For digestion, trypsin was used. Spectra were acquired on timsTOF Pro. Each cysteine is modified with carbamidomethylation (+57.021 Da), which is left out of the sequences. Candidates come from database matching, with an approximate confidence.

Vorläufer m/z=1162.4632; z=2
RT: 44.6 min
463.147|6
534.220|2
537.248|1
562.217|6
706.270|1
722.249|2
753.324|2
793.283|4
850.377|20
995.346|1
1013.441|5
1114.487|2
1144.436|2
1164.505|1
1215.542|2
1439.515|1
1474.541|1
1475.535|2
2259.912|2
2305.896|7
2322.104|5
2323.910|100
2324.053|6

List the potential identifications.
M[Oxidation]DEAVCASDNTTYPSECVMK (confident, 99%)

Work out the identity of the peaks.
- b4+, 463.147
- a5+, 534.220
- y4+, 537.248
- b5+, 562.217
- b6+, 722.249
- y6+, 753.324
- b7+, 793.283
- y7+, 850.377
- b9+, 995.346
- y8+, 1013.441
- y9+, 1114.487
- y10+, 1215.542
- b13+, 1474.541
- b13+ iso1, 1475.535
- precursor+, 2323.910

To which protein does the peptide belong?
Follistatin (fst, A0A8C7SPK9, Oncorhynchus mykiss), residues 282 to 301; the same sequence is also encoded elsewhere (other genes: 3).